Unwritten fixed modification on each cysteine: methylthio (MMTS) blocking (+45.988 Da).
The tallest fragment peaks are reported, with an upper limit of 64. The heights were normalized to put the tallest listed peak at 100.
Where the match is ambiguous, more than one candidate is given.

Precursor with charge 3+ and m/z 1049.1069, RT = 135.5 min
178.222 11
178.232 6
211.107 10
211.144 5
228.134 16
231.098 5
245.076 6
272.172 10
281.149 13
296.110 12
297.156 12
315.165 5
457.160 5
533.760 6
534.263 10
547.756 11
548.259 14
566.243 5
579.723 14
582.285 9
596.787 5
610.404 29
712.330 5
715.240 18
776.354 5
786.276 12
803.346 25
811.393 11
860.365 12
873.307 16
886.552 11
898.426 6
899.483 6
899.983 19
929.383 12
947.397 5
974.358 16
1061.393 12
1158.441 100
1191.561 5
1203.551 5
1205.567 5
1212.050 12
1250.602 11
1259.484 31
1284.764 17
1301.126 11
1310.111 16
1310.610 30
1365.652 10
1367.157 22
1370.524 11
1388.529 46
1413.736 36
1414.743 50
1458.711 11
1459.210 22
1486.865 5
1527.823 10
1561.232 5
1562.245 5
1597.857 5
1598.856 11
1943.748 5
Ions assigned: 296.110 [y_2], 566.243 [y_5], 579.723 [y_11++], 715.240 [y_6], 786.276 [y_7], 860.365 [b_8], 873.307 [y_8], 929.383 [b_9-H2O], 947.397 [b_9], 974.358 [y_9], 1061.393 [y_10], 1158.441 [y_11], 1259.484 [y_12], 1370.524 [y_13-H2O], 1388.529 [y_13]
Candidates, best first:
1) VDEETSQASPLEGGGSNVETPSTSACGNVCK | 0.90
PTMs: only the fixed ones | Molecular formula: C123H201N35O53S4 | Theoretical neutral mass: 3144.2992 Da | Mass error: -0.1 ppm | Share of listed intensity explained: 36% | Backbone bonds with an ion: 12 of 30 | Order taken from the database: V1-A8, P10-V18, G27-V29, C30-K31

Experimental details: In terms of species, the sample is from Mus musculus. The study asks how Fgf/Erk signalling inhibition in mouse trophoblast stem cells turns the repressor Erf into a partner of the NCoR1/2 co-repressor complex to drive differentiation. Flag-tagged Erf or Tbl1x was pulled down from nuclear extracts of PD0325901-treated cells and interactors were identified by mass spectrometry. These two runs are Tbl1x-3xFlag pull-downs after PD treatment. Conditions of this sample: strain: TSGFP trophoblast stem cell line; material: trophoblast stem cells; genotype: Tbl1x-3xFlag overexpression; treatment: PD0325901; dose: 3 µM; extract: anti-FLAG co-immunoprecipitation of nuclear extract, on-bead digest; method: Orbitrap Fusion Lumos. Proteolysis was carried out with trypsin. These are HCD spectra.